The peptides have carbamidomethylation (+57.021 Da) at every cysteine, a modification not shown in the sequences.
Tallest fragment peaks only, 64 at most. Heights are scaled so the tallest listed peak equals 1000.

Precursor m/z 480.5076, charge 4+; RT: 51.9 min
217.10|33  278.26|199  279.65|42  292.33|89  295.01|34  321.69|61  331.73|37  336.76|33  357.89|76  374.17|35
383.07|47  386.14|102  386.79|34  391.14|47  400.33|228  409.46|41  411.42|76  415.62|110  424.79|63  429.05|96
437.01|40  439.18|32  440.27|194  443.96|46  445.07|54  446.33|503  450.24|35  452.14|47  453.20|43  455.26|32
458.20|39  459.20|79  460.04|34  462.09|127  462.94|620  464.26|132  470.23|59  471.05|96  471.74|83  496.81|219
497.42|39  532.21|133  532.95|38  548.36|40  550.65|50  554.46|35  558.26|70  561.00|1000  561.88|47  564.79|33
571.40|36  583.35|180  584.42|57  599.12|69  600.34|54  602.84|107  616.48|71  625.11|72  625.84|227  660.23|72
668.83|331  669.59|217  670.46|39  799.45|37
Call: IKELVSEGAYDGVVFHR, probability 99%
Mass error: +3.3 ppm
Bonds covered: 7 of 16
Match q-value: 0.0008
Observed mass: 1918.001 Da
Stretches of unproven order: K2-V5, S6-E7, Y10-V13, F15-R17
Marked peaks: {"292.33": "b5^2+", "400.33": "b7^2+", "429.05": "b8^2+", "446.33": "y12^3+", "459.20": "y3", "464.26": "b9^2+", "496.81": "y8^2+", "532.21": "y9^2+", "558.26": "y4", "561.00": "y10^2+", "583.35": "b5", "584.42": "b5 isotope", "602.84": "y16^3+", "668.83": "y12^2+", "799.45": "b7"}

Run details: Digested with trypsin. The experiment used LTQ Orbitrap Elite as its mass spectrometer. Low-resolution MS/MS; allow 0.5 m/z on fragment masses.